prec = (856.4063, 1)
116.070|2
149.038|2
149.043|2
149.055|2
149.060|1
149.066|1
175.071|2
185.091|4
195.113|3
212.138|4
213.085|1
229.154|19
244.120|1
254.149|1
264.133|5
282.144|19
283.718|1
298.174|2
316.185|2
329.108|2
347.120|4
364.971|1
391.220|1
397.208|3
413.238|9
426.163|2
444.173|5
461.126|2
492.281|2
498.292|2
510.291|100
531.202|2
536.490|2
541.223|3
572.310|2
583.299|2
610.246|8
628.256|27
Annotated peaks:
* 229.154 = y(2)
* 316.185 = y(3)
* 413.238 = y(4)
* 510.291 = y(5)
* 175.071 = b(2)
* 347.120 = b(4)
* 444.173 = b(5)
* 541.223 = b(6)
* 628.256 = b(7)
* 298.174 = y(3)-H2O
* 492.281 = y(5)-H2O
* 329.108 = b(4)-H2O
* 426.163 = b(5)-H2O
* 610.246 = b(7)-H2O
* 185.091 = int PS
* 195.113 = int PP
* 213.085 = int DP
* 264.133 = int PPS-H2O
* 282.144 = int PPS
ID: SSGDPPSPL
Match probability: 0.99
Other contenders: -
PTMs: none | Chemical formula: C36H57N9O15 | Monoisotopic mass: 855.3974 Da | Precursor mass error: +1.9 ppm | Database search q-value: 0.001 | Observed mass: 855.399 Da | Order not fixed by the main ion series: G3-D4, P8-L9

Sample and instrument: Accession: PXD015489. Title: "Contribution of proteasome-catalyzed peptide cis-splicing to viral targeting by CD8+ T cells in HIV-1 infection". Taxonomy: Homo sapiens. Sample details: strain: CD4.221 HLA-C*03:03 transfectant; material: B cell line cells; treatment: HIV-1 NL4-3 infection; extract: HLA class I-bound peptides (W6/32 immunoprecipitation). Was there a digestion step? No, the peptides were measured without protease treatment. These spectra were measured on Orbitrap Fusion Lumos.